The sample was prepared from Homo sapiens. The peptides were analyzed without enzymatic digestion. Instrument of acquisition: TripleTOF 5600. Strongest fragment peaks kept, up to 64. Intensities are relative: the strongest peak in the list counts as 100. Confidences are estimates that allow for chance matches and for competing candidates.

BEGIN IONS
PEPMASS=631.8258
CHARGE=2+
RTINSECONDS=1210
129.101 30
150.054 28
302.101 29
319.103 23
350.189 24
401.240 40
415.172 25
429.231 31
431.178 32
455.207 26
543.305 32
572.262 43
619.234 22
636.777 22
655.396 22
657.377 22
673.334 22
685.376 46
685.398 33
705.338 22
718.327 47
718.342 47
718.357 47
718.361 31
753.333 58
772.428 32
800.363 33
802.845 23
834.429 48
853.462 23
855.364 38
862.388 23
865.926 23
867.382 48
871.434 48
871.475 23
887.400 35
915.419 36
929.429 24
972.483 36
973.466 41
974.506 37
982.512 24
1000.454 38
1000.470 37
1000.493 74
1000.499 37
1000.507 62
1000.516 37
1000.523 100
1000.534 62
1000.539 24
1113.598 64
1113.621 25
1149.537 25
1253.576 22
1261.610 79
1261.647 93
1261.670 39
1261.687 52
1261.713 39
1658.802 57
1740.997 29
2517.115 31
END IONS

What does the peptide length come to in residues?
The peptide has 12 residues.

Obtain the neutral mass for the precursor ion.
1261.637 Da [(m/z − 1.00728) × 2].

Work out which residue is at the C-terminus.
M, methionine.

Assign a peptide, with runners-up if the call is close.
LSDIKGAADEIM (confidence 0.99)

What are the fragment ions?
y1 150.054 | a4 401.240 | b4 429.231 | b7 685.398 | y8 834.429 | b9-H2O 853.462 | b9 871.434 | a10 972.483 | b10-H2O 982.512 | b10 1000.493 | b11 1113.598 | y11 1149.537

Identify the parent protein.
TRAF-type zinc finger domain-containing protein 1 (TRAFD1, O14545), residues 279 to 290.

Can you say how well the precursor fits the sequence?
m/z (calc) = 631.8185; error = +11.6 ppm.

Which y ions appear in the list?
y1, y8 and y11.

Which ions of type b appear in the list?
b4, b7, b9, b10 and b11.